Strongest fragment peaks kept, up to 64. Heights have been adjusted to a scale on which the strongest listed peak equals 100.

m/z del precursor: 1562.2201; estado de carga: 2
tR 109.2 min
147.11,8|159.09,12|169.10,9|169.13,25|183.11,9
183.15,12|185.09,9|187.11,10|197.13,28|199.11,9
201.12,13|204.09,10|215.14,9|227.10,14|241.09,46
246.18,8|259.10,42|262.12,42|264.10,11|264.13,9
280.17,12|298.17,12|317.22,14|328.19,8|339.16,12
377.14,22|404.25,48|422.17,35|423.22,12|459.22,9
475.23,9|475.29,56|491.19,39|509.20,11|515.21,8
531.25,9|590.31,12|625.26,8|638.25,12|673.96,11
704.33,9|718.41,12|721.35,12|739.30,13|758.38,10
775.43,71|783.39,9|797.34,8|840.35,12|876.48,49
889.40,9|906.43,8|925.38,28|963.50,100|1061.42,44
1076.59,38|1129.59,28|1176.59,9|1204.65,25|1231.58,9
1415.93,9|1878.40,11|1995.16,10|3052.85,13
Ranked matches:
1. FNVGEDCPVFDGLFEFCQLSTGGSVASAVK 90%
Modifications: none | Elemental formula: C139H207N33O45S2 | Observed mass: 3122.426 Da | Stretches of unproven order: F1-N2, V3-D6, C7-C17, G23-V25
Peaks accounted for: {"147.11": "y1", "246.18": "y2", "262.12": "b2", "317.22": "y3", "404.25": "y4", "459.22": "PVFD internal", "475.29": "y5", "718.41": "y8", "775.43": "y9", "783.39": "y16-H2O++", "876.48": "y10", "963.50": "y11", "1076.59": "y12", "1204.65": "y13", "1231.58": "y24++"}

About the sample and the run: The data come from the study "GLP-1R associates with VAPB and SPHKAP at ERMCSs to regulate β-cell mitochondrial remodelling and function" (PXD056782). The sample was sourced from Rattus norvegicus. Conditions of this sample: material: beta cell line (insulinoma cells); extract: anti-FLAG co-immunoprecipitate, on-bead tryptic digest. Protein digestion was performed with trypsin. Instrument: Q Exactive; fragmentation: HCD.